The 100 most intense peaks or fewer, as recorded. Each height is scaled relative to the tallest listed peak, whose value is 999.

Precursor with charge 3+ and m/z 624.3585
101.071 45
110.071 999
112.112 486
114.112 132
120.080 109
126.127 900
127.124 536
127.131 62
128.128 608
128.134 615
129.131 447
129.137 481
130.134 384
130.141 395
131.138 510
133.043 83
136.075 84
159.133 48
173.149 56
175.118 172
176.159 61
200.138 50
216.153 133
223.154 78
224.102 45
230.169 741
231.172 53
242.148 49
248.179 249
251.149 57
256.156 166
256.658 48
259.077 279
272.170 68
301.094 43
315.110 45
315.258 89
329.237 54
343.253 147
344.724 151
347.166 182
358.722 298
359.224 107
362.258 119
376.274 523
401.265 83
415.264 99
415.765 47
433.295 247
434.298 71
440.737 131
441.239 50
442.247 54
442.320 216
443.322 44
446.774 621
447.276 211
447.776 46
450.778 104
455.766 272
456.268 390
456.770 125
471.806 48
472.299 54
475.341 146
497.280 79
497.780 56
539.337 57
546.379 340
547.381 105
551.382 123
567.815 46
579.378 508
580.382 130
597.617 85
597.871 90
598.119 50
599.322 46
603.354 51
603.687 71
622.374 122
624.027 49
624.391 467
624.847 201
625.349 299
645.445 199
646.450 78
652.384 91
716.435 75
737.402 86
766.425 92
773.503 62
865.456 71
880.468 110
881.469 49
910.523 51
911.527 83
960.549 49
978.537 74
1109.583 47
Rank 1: [TMT6plex]-LVHHILQDM[Oxidation]YK[TMT6plex] - 99%
Molecular formula: C80[13C]8H141N19[15N]2O21S | Calculated mass: 1870.0541 Da | Precursor error: -0.2 ppm | Explained intensity: 53% | Bonds covered: 8 of 10 | Protein match: THUMP domain-containing protein 1 (Thumpd1, Q99J36) | Residues: 140-150 | Measured neutral mass: 1870.054 Da
Fragment matches: 101.071 imm. Q, 110.071 imm. H, 126.127 reporter, 127.124 reporter, 127.131 reporter, 128.128 reporter, 128.134 reporter, 129.131 reporter, 129.137 reporter, 130.134 reporter, 130.141 reporter, 131.138 reporter, 136.075 imm. Y, 230.169 whole tag, 231.172 whole tag 13C, 315.258 a1, 343.253 b1, 358.722 b4++, 359.224 b4++ 13C, 376.274 y1, 415.264 b5++, 415.765 b5++ 13C, 442.320 b2, 443.322 b2 13C, 471.806 b6++, 539.337 y2, 551.382 a3, 579.378 b3, 580.382 b3 13C, 622.374 y3-CH4SO, 716.435 b4, 737.402 y4-CH4SO, 865.456 y5-CH4SO, 978.537 y6-CH4SO

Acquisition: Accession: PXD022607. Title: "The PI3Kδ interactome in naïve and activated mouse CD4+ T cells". Organism: Mus musculus. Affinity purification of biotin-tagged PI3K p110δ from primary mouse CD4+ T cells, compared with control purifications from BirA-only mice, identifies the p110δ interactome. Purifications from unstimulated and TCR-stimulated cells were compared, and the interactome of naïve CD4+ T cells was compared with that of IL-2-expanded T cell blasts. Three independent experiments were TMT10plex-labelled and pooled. Protein cleavage by trypsin. MS instrument: Q Exactive Plus | fragmentation: HCD.